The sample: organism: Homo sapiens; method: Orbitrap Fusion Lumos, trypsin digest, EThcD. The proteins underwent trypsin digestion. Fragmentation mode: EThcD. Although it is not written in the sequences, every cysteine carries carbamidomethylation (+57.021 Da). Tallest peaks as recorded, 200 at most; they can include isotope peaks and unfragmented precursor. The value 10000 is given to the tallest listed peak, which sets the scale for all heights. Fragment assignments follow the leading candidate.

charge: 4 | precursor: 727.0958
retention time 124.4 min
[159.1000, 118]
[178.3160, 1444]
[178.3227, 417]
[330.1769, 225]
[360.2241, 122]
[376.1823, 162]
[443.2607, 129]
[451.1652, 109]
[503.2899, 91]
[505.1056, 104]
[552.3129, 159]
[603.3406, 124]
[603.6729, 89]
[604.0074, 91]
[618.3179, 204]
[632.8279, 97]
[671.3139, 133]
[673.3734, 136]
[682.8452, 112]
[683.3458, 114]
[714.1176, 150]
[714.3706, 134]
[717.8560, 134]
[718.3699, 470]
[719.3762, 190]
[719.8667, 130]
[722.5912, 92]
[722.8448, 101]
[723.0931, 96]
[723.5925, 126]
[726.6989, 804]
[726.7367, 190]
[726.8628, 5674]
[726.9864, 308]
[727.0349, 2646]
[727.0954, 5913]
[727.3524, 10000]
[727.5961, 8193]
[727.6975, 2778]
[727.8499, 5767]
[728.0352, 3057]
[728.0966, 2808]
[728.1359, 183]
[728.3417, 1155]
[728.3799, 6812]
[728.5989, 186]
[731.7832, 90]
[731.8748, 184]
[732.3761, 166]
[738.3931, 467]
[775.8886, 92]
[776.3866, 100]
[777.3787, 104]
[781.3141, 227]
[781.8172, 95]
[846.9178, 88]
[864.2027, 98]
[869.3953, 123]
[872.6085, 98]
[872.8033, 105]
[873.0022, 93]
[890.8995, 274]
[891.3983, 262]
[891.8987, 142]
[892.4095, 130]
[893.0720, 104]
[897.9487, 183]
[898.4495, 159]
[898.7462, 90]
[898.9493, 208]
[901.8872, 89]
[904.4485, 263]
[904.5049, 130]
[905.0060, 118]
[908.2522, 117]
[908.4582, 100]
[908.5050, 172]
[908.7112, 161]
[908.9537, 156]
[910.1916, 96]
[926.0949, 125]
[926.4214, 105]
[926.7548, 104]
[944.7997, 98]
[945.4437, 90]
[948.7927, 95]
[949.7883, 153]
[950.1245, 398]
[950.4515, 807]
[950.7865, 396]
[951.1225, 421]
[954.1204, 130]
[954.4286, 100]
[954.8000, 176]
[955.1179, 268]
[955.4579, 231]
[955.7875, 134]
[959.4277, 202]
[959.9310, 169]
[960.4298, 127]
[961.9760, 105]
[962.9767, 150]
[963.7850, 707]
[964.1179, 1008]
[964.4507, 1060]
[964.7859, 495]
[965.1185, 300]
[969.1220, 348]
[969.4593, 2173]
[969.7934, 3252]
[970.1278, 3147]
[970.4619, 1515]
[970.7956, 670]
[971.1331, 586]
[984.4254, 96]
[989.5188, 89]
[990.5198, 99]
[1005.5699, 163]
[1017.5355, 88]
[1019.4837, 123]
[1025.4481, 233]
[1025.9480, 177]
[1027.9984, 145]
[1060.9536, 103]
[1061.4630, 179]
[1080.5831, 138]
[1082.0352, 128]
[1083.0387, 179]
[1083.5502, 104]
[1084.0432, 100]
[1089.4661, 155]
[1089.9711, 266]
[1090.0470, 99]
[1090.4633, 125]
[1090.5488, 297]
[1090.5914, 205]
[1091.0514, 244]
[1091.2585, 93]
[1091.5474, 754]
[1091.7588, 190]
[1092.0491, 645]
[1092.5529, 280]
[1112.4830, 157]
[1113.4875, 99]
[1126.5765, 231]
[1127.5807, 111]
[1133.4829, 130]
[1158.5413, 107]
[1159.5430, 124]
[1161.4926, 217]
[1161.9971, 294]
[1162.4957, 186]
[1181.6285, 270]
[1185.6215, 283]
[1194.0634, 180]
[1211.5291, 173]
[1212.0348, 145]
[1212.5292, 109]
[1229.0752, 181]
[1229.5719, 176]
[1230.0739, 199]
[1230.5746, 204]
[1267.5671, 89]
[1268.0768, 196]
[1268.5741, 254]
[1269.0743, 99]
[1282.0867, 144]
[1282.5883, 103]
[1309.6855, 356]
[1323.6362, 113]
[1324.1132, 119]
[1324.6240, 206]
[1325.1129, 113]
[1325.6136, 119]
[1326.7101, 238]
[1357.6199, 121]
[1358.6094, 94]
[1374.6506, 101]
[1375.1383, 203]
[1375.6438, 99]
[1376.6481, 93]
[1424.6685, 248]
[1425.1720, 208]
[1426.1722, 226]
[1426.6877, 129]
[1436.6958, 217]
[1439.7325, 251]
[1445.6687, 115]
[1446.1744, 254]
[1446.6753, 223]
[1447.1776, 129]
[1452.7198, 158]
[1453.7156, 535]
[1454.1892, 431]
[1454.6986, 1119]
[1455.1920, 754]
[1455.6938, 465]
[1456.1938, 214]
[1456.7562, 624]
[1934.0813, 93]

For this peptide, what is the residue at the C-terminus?
Arginine, symbol R.

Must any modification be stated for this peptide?
No, there is none to report.

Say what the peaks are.
y21(2+) 1282.0867
z1 +R 159.1000
z9 989.5188
z10 +H 1126.5765
z12(2+) +TH 682.8452
z13(2+) +W 775.8886
z15(2+) +FP 897.9487
z17(2+) +DQ 1019.4837
z19(2+) +MF 1158.5413
z20(2+) +A 1194.0634
z23(3+) +TQC 926.0949
c3 +ITQ 360.2241
c7 869.3953
c8 +D 984.4254
c9 +Q 1112.4830
c14(2+) 890.8995
c17(2+) +HME 1089.4661
c19(2+) +SG 1161.4926
c21(2+) +VL 1267.5671
c22(2+) +L 1324.1132
c23(2+) +T 1374.6506
z9+H 990.5198
z10+H 1127.5807
b23-NH3(2+) 1357.6199
prec-H2O(4+) 722.5912
prec-NH3(4+) 722.8448
prec(4+) 727.0954
prec(3+) 969.1220
z12(2+)+i 683.3458
prec-NH3(4+)+i 723.0931
prec(4+)+i 727.3524
z13(2+)+i 776.3866
c14(2+)+i 891.3983
c14(2+)+2i 891.8987
z15(2+)+i 898.4495
z15(2+)+2i 898.9493
z23(3+)+i 926.4214
z23(3+)+2i 926.7548
c17(2+)+i 1089.9711
c17(2+)+2i 1090.4633
c9+i 1113.4875
c19(2+)+i 1161.9971
c19(2+)+2i 1162.4957
c21(2+)+i 1268.0768
c21(2+)+2i 1268.5741
c21(2+)+3i 1269.0743
y21(2+)+i 1282.5883
c22(2+)+i 1324.6240

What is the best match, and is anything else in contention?
ITQCAMFDQFPWTHHMESGVLLTR
Assignment confidence: 0.99

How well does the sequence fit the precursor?
The calculated m/z is 727.0950, so the error is +1.1 ppm.